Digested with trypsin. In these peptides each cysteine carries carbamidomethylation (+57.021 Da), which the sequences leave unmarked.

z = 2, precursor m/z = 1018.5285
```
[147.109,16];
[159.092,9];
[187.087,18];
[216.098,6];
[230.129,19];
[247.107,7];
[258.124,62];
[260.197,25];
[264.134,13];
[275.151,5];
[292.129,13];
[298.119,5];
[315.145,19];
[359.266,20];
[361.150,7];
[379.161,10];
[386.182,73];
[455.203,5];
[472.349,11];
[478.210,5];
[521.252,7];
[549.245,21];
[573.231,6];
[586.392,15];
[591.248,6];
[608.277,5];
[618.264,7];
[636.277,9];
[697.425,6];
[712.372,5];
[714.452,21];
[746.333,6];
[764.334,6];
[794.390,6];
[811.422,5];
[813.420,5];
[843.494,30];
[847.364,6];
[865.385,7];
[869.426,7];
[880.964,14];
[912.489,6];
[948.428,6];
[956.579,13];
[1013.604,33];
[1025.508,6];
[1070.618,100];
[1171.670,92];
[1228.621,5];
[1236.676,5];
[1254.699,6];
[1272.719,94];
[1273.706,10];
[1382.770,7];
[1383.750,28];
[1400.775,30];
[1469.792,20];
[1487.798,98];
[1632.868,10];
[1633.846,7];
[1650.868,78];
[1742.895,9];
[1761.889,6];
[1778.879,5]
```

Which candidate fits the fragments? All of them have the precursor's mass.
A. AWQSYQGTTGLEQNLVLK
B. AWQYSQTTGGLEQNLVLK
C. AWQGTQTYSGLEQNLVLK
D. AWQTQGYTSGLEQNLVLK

B. Matches among the b and y ions: 15 for A, 20 for B, 11 for C and 11 for D.

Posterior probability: 99%
Peak annotations: 159.092 -> immonium W, 216.098 -> int. SQ, 230.129 -> a2, 258.124 -> b2, 260.197 -> y2, 264.134 -> int. QY-CO, 292.129 -> int. QY, 315.145 -> int. WQ, 359.266 -> y3, 361.150 -> int. QYS-H2O, 379.161 -> int. QYS, 386.182 -> b3, 472.349 -> y4, 478.210 -> int. WQY, 521.252 -> a4, 549.245 -> b4, 586.392 -> y5, 618.264 -> b5-H2O, 636.277 -> b5, 697.425 -> y6-NH3, 714.452 -> y6, 746.333 -> b6-H2O, 764.334 -> b6, 843.494 -> y7, 865.385 -> b7, 880.964 -> y16-H2O 2+, 948.428 -> b8-H2O, 956.579 -> y8, 1013.604 -> y9, 1070.618 -> y10, 1171.670 -> y11, 1254.699 -> y12-H2O, 1272.719 -> y12, 1382.770 -> y13-H2O, 1383.750 -> y13-NH3, 1400.775 -> y13, 1469.792 -> y14-H2O, 1487.798 -> y14, 1632.868 -> y15-H2O, 1633.846 -> y15-NH3, 1650.868 -> y15, 1761.889 -> y16-NH3